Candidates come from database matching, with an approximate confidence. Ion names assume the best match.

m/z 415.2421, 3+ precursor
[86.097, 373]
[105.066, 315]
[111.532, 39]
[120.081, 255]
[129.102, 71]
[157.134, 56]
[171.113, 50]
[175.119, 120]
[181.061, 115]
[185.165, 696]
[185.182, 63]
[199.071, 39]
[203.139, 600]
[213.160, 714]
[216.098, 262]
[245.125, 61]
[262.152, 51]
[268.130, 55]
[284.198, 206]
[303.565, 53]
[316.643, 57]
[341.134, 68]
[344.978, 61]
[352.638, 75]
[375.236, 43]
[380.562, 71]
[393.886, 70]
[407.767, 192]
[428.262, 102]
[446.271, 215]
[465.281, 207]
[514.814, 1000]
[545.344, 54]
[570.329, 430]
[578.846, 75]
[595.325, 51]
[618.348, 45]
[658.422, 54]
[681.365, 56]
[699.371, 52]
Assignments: imm(L/I) 86.10; internal-VA 171.11; y1 175.12; internal-LV-CO 185.17; b2-NH3 199.07; internal-LV 213.16; b2 216.10; y2-NH3 245.13; y2 262.15; internal-LVA 284.20; y3 375.24; y7++ 407.77; y4-H2O 428.26; y4 446.27; y8++ 465.28; y9++ 514.81; y5 545.34; y10-NH3++ 570.33; y10++ 578.85; y6 658.42; b6-H2O 681.37
Potential peptides:
1. SQVDRLVALSR: confident
Matched intensity: 70%
Protein's organism: Bos taurus

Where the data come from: The specimen is from Bos taurus. Sample details: strain: German Holstein; material: kidney cortex and medulla; medium: total mixed ration, 15% crude protein. Cleavage enzyme: trypsin. MS/MS acquired on Q Exactive HF.